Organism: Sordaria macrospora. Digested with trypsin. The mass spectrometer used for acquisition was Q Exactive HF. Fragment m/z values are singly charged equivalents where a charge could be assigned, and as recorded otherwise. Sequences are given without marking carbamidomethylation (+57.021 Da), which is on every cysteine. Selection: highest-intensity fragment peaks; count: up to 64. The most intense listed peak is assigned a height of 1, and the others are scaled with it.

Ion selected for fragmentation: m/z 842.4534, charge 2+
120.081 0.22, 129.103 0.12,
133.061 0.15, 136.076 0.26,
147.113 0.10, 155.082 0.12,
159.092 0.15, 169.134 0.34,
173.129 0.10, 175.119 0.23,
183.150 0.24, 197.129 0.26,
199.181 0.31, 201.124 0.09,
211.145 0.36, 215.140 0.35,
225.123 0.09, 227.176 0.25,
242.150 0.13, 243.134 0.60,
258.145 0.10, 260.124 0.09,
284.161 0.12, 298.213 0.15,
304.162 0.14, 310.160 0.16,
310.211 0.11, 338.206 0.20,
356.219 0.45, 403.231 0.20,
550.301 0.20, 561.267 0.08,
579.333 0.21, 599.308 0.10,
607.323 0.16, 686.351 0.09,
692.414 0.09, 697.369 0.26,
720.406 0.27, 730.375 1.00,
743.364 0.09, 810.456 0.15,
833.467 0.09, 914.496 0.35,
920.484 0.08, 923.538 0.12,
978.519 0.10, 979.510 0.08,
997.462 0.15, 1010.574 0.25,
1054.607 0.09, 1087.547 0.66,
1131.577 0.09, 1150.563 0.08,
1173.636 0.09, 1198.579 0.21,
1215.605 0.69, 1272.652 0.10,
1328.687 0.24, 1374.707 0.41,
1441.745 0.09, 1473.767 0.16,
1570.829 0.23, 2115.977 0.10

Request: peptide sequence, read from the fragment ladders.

From precursor m/z 842.4534 and charge 2+, the neutral mass comes to 1682.892 Da.

Reading the y ions from the C-terminus, with water plus a proton (19.018) as the start:
y1 147.113: +128.095 = K
y(n) 403.231: +256.118 = perhaps Q + Q
y(n) 550.301: +147.070 = F
y(n) 697.369: +147.068 = F
y(n) 810.456: +113.087 = L/I
y(n) 923.538: +113.082 = L/I
y(n) 1010.574: +87.036 = S
y(n) 1173.636: +163.062 = Y
y(n) 1374.707: +201.071 = a gap that fits N + S (order open)
y(n) 1473.767: +99.060 = V
y(n) 1570.829: +97.062 = P
From the last y ion to the whole peptide (MH+): 113.07 = L/I

b ions read from the N-terminal end; the starting point is a proton (1.007):
b2 211.145: +210.138 = a gap that fits L/I + P (order open)
b3 310.211: +99.066 = V

Combined: LPV[gap 201.071]YSLLFF[gap 256.118]K. These steps give only the mass of each gap. Read L as L or I.

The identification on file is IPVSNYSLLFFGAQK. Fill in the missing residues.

- SN: calculated 201.075, observed 201.071
- GAQ: calculated 256.117, observed 256.118
The whole peptide comes to 1682.903 Da, against 1682.892 measured.

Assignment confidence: 90%
Ion assignments: 120.08 = imm(F), 129.10 = y1-H2O, 136.08 = imm(Y), 147.11 = y1, 183.15 = a2, 211.15 = b2, 258.15 = y2-NH3, 284.16 = internal PVS, 310.21 = b3, 403.23 = y4, 550.30 = y5, 561.27 = internal PVSNY, 697.37 = y6, 810.46 = y7, 833.47 = precursor-H2O++, 923.54 = y8, 1010.57 = y9, 1173.64 = y10, 1374.71 = y12, 1473.77 = y13, 1570.83 = y14